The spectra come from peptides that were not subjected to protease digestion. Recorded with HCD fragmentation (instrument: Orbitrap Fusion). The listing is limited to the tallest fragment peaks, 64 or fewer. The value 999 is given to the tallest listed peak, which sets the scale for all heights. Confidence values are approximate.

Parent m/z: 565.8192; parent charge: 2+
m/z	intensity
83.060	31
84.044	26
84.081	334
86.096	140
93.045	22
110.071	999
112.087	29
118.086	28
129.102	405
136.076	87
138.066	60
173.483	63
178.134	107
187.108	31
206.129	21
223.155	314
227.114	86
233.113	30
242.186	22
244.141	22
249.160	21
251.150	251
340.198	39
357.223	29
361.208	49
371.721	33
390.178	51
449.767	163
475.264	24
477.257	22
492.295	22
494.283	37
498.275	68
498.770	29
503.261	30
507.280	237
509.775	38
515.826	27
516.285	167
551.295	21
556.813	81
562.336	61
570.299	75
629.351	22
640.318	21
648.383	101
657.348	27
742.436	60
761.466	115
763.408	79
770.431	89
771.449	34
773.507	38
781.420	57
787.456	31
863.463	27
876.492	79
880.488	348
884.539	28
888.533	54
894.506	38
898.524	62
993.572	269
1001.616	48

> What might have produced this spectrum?
HLSRYLKDV, probability 99%

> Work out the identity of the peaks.
118.086 (y1); 233.113 (y2); 361.208 (y3); 880.488 (y7); 993.572 (y8); 251.150 (b2); 494.283 (b4); 657.348 (b5); 770.431 (b6); 898.524 (b7); 449.767 (b7^2); 507.280 (b8^2); 863.463 (y7-NH3); 477.257 (b4-NH3); 640.318 (b5-NH3); 498.275 (b8-H2O^2); 498.770 (b8-NH3^2); 223.155 (a2); 629.351 (a5); 742.436 (a6); 556.813 (prec-H2O^2); 242.186 (internal-LK); 244.141 (internal-SR); 357.223 (internal-LSR); 84.081 (immonium K-NH3); 86.096 (immonium L/I); 110.071 (immonium H); 112.087 (immonium R-NH3); 136.076 (immonium Y)

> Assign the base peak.
At m/z 110.071 the ion is immonium H, which denotes the immonium ion of histidine.